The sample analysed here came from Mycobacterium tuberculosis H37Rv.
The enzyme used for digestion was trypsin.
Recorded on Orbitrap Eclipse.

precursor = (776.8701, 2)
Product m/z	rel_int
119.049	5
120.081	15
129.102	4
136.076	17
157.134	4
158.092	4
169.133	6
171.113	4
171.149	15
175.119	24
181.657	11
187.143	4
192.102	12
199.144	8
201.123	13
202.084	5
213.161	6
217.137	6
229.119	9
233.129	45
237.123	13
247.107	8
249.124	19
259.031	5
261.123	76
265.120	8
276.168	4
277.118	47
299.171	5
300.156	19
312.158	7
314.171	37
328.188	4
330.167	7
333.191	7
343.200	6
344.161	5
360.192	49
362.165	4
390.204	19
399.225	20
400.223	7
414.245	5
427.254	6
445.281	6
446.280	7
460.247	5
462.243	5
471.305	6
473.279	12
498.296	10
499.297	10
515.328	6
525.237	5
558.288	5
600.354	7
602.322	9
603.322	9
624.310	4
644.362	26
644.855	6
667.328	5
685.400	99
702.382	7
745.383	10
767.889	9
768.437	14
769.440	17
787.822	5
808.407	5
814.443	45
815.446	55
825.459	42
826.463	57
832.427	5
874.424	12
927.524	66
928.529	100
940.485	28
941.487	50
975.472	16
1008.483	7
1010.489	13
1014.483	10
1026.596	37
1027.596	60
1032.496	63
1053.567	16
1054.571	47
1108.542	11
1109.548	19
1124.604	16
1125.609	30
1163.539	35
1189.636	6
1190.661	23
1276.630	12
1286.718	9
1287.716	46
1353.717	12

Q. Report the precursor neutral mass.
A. From (m/z − 1.00728) × 2 we get 1551.726 Da.

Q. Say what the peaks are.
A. imm F = 120.081, y1-NH3 = 158.092, y1 = 175.119, a2 = 249.124, b2 = 277.118, b3 = 390.204, y5-NH3 = 498.296, y5 = 515.328, y7 = 745.383, y8 = 874.424, y9 = 975.472, y10-H2O = 1014.483, y10 = 1032.496, y11 = 1163.539, y12 = 1276.630

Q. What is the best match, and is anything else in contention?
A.
* FELMGTEDDVAAVR, probability 99%
Further peaks fit a co-eluting peptide: VVDLAIDGPAGPIGTR, charge 2, m/z 775.93; its peaks: b2 = 199.144, y2 = 276.168, b3 = 314.171, y3 = 333.191, b4 = 427.254, y8 = 768.437, y9 = 825.459, y10 = 940.485, y11 = 1053.567, y12 = 1124.604